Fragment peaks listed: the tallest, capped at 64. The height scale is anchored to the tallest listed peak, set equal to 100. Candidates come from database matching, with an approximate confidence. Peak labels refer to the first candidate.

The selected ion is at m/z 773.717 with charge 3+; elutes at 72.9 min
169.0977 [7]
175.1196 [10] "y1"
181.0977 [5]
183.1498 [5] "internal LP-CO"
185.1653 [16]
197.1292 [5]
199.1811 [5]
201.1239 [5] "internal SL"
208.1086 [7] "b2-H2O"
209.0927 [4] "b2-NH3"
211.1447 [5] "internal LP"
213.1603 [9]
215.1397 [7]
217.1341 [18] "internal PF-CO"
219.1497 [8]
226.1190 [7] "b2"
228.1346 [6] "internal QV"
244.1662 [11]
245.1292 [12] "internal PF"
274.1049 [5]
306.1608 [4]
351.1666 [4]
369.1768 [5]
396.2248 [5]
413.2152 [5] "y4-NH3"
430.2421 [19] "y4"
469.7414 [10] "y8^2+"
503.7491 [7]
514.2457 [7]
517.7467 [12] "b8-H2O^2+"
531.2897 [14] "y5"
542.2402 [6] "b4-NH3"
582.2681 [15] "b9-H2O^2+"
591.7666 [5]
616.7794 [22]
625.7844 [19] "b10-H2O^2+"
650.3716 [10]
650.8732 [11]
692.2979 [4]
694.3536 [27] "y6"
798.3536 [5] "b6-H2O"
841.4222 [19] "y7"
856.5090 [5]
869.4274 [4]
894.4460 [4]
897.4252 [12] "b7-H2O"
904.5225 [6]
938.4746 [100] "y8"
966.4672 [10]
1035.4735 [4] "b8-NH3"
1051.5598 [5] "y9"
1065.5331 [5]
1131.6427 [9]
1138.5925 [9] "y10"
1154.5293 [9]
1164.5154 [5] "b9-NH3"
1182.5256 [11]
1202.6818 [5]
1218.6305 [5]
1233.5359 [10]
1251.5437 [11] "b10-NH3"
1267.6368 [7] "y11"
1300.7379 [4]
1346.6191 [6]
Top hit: QPFWEQVHESLPFYTPTGR (prob. 99%)
Chemical formula: C109H151N27O30
Cleavages seen: 10 of 18
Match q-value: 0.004
Order not fixed by the main ion series: Q1-P2, F3-H8, P16-G18

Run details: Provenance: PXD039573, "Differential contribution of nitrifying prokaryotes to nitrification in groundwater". Sample conditions: material: groundwater filter biomass (0.2 µm); setting: karstic carbonate rock aquifer groundwater; extract: phenol-chloroform protein extract, in-gel tryptic digest. The enzyme used for digestion was trypsin. How were the spectra acquired? On Q Exactive HF, using HCD.